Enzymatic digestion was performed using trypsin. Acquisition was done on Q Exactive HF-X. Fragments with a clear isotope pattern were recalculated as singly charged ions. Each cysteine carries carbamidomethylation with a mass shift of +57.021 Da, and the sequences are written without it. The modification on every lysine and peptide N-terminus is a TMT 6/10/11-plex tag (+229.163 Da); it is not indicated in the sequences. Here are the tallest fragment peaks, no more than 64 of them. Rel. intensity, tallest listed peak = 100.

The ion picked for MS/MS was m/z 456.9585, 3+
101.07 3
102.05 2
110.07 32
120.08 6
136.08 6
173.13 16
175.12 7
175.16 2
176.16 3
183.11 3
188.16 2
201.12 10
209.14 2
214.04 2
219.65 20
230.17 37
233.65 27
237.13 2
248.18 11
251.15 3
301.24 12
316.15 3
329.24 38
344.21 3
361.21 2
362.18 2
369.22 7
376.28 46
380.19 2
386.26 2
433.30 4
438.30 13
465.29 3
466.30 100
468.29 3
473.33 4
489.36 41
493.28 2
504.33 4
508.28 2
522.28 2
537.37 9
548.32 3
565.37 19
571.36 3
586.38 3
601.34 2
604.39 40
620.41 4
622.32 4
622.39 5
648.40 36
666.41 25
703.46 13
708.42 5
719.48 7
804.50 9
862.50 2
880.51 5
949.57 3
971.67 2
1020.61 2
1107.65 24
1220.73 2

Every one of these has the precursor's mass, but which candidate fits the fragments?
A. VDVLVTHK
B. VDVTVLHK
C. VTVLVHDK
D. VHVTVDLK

(D)

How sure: 99%
Ion assignments: y1 at 376.28; y2 at 489.36; y3 at 604.39; y4 at 703.46; y5 at 804.50; b1 at 329.24; b2 at 466.30; b2^2 at 233.65; b3 at 565.37; b4 at 666.41; b6 at 880.51; y3-H2O at 586.38; b4-H2O at 648.40; b6-H2O at 862.50; a1 at 301.24; a2 at 438.30; a3 at 537.37; int VT-CO at 173.13; int VT-H2O at 183.11; int VT at 201.12; int HV-CO at 209.14; int HV at 237.13; int TVD at 316.15; immonium H at 110.07; intact tag at 230.17